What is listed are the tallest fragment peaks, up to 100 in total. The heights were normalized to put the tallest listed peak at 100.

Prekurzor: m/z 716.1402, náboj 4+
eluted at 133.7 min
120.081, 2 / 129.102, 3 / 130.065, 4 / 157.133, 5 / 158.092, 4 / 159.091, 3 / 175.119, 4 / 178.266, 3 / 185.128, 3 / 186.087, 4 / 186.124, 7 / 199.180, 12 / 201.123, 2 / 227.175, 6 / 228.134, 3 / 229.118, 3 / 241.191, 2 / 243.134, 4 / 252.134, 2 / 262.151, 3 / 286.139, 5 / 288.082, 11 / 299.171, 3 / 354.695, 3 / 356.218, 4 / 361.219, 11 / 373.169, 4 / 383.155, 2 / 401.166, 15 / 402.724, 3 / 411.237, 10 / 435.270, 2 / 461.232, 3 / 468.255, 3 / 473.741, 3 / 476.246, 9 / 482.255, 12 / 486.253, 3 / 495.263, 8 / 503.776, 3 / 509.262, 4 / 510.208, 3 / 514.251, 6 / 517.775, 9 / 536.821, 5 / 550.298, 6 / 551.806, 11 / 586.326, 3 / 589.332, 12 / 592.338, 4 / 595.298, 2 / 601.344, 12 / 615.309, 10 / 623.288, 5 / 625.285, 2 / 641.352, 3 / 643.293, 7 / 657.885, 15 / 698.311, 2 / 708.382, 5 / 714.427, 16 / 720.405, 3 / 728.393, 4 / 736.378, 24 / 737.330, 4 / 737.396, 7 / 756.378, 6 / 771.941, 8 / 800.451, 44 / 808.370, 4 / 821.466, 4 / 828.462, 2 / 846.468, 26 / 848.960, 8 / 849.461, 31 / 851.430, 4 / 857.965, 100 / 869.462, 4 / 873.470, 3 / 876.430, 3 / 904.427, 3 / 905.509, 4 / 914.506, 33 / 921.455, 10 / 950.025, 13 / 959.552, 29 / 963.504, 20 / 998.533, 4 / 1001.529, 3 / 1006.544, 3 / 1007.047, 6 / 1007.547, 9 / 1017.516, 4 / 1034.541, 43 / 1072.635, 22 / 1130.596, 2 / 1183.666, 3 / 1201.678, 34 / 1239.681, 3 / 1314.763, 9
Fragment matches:
157.133: int IA-28
158.092: y1-17
159.091: immonium W
175.119: y1
185.128: int IA
186.087: int NA
199.180: a2
201.123: int LD-28
227.175: b2
228.134: int LN
229.118: int LD
243.134: int IE
262.151: y2
286.139: int LDG
288.082: int DGD
299.171: int LNA
356.218: int LIE
361.219: y3
401.166: int LDGD
435.270: b4
473.741: b8-17(2+)
476.246: y4
482.255: b8(2+)
486.253: int EKLD
509.262: b9-17(2+)
510.208: int AHDW
517.775: b9(2+)
536.821: y9(2+)
550.298: b5
589.332: y5
592.338: y10-18(2+)
601.344: y10(2+)
657.885: y11(2+)
708.382: a6
714.427: y12(2+)
736.378: b6
771.941: y13(2+)
800.451: y14(2+)
821.466: a7
828.462: y7-18
846.468: y7
848.960: y15-18(2+)
849.461: b7
857.965: y15(2+)
905.509: y16-18(2+)
914.506: y16(2+)
950.025: y17(2+)
959.552: y8
963.504: b8
998.533: y18-17(2+)
1006.544: a9
1007.047: y18(2+)
1007.547: y18(2+) iso1
1017.516: b9-17
1034.541: b9
1072.635: y9
1130.596: b10-17
1183.666: y10-18
1201.678: y10
1314.763: y11
Sequence: LIAHDWLNALDGDLIELLEKLDVSR
ID confidence: 99%
Elemental formula: C129H209N33O40
Theoretical neutral mass: 2860.5335 Da
Mass error: -0.6 ppm
Backbone bonds with an ion: 21 of 24
Measured neutral mass: 2860.532 Da
Residues whose order the peaks leave open: A3-H4, E19-K20

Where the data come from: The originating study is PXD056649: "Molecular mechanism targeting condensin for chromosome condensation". The biological source of the sample is Saccharomyces cerevisiae. Sample details: material: recombinant Sgo1 (350-590) with Ycg1 (6-932, delta 499-555)-Brn1 (384-529); treatment: BS3 crosslinking; extract: gel band, trypsin digest. Digestion was done with trypsin. Instrument of acquisition: Orbitrap Fusion Lumos.